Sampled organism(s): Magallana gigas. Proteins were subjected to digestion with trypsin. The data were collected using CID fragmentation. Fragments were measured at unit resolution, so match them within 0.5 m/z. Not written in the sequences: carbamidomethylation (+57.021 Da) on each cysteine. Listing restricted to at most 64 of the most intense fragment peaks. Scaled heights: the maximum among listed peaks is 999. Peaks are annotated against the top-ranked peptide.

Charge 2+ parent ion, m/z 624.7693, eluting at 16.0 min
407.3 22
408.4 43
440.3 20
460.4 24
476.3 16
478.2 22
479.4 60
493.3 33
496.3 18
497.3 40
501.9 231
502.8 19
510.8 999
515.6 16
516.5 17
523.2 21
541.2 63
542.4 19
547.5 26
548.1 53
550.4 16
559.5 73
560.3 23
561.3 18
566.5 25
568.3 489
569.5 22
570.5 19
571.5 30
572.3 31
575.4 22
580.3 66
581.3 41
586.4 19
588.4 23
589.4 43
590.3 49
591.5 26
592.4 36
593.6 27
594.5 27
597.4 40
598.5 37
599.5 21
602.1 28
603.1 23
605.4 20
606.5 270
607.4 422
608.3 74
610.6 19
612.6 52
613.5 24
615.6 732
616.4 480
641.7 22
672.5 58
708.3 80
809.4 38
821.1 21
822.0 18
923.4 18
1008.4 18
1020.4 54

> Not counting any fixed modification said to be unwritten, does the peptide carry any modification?
Yes, the peptide carries acetylation on the N-terminus.

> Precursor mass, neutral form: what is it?
First m/z − 1.00728, then × 2: 1247.524 Da.

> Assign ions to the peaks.
493.3 [y5] | 607.4 [y6 +N] | 708.3 [y7 +T] | 809.4 [y8 +T] | 1020.4 [y10 +PN] | 510.8 [y10^2+] | 568.3 [y11^2+ +D] | 440.3 [b4] | 541.2 [b5 +T] | 589.4 [y6-18] | 590.3 [y6-17] | 501.9 [y10-18^2+] | 523.2 [b5-18] | 615.6 [precursor-18^2+] | 542.4 [b5 13C] | 608.3 [y6 13C]

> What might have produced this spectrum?
1) [Acetyl]-ADPNTTNSDSGK (99%)

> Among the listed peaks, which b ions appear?
b4 and b5.

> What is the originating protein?
UspA domain-containing protein (A0A8W8LZT9), residues 2 to 13.